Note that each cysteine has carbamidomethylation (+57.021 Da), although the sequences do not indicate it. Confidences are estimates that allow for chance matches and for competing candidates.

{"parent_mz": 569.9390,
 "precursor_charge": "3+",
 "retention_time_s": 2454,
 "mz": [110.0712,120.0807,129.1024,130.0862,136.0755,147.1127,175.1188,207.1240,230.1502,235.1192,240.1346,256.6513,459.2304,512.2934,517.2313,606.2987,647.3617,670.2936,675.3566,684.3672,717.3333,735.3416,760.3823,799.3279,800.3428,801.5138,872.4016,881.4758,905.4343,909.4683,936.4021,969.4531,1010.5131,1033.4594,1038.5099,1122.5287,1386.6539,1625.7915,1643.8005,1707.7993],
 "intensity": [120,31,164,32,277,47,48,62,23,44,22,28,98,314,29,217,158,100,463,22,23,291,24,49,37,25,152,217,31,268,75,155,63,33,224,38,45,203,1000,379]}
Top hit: RINQYPHEFSGGM[Oxidation]R
Probability: 0.99
Modified residues: oxidation on M13 | Formula: C73H110N24O22S | Calculated monoisotopic mass: 1706.7947 Da | Precursor error: +0.3 ppm | Bonds covered: 7 of 13 | Measured neutral mass: 1706.795 Da | Residues the ladder does not order: R1-Q4, F9-G12
Fragment ions: 110.07 (H immonium); 120.08 (F immonium); 136.08 (Y immonium); 175.12 (y1); 256.65 (b4^2); 459.23 (y5-CH4SO); 512.29 (b4); 517.23 (y9^2); 606.30 (y6-CH4SO); 647.36 (a5); 670.29 (y6); 675.36 (b5); 735.34 (y7-CH4SO); 799.33 (y7); 872.40 (y8-CH4SO); 881.48 (a7); 909.47 (b7); 936.40 (y8); 969.45 (y9-CH4SO); 1010.51 (a8); 1033.46 (y9); 1038.51 (b8); 1386.65 (b12); 1707.80 (precursor)

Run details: Enzyme: trypsin. Instrument of acquisition: Orbitrap Exploris 480.